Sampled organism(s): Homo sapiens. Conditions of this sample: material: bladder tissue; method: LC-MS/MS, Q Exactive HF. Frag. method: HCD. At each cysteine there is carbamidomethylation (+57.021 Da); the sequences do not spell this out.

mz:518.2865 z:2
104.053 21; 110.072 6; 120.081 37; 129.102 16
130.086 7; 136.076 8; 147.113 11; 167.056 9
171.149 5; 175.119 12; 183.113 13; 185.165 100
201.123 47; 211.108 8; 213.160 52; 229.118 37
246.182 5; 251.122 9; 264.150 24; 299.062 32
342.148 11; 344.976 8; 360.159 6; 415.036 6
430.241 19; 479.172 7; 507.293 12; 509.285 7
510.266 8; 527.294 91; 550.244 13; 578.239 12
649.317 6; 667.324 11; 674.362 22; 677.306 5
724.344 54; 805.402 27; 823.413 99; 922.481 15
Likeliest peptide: IVVGCGGFVK
P(correct): 0.99
Also possible: none in contention
PTMs: only the fixed ones
Molecular formula: C47H78N12O12S
Explained intensity: 48%
Residues whose order the peaks leave open: G6-F8
Matched peaks:
104.053 21 <unknown>; 110.072 6 <unknown>; 120.081 37 <imm F>; 129.102 16 <y(1)-H2O>
130.086 7 <y(1)-NH3>; 136.076 8 <unknown>; 147.113 11 <y(1)>; 167.056 9 <unknown>
171.149 5 <unknown>; 175.119 12 <unknown>; 183.113 13 <unknown>; 185.165 100 <a(2)>
201.123 47 <unknown>; 211.108 8 <unknown>; 213.160 52 <b(2)>; 229.118 37 <unknown>
246.182 5 <y(2)>; 251.122 9 <unknown>; 264.150 24 <unknown>; 299.062 32 <unknown>
342.148 11 <unknown>; 344.976 8 <unknown>; 360.159 6 <unknown>; 415.036 6 <unknown>
430.241 19 <unknown>; 479.172 7 <unknown>; 507.293 12 <y(5)>; 509.285 7 <p-H2O^2>
510.266 8 <unknown>; 527.294 91 <unknown>; 550.244 13 <unknown>; 578.239 12 <unknown>
649.317 6 <unknown>; 667.324 11 <y(6)>; 674.362 22 <unknown>; 677.306 5 <unknown>
724.344 54 <y(7)>; 805.402 27 <unknown>; 823.413 99 <y(8)>; 922.481 15 <y(9)>